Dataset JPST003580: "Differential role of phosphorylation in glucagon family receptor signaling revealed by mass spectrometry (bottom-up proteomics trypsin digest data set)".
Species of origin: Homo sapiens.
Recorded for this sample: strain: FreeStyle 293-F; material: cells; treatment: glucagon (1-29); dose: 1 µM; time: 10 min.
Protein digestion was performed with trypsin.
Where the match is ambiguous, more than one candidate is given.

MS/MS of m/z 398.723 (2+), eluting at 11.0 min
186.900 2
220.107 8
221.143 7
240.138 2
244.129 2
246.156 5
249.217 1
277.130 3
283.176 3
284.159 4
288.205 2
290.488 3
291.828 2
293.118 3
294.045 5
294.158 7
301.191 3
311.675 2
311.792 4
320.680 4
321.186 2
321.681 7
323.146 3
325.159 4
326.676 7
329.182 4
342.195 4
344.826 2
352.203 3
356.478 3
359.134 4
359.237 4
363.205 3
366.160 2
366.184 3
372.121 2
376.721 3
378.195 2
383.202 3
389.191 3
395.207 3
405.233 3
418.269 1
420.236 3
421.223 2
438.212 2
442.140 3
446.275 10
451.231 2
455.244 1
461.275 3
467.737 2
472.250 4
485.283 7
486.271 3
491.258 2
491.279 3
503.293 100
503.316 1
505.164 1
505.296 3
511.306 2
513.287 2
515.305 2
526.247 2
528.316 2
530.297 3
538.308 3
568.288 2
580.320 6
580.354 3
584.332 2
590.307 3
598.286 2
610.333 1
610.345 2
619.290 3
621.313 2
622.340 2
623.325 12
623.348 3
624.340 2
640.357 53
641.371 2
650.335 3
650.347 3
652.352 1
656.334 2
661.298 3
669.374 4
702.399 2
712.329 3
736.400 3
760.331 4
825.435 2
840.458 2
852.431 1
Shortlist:
1) (+57.02)-VHGSLAR [0.80]
2) anything else [0.20]
Fragment annotation:
246.156	y2
294.158	b2
311.675	b6^2
320.680	y6^2
329.182	internal GSLA
359.237	y3
395.207	internal HGSL
438.212	b4
446.275	y4
485.283	y5-H2O
486.271	y5-NH3
503.293	y5
622.340	b6
623.325	y6-NH3
640.357	y6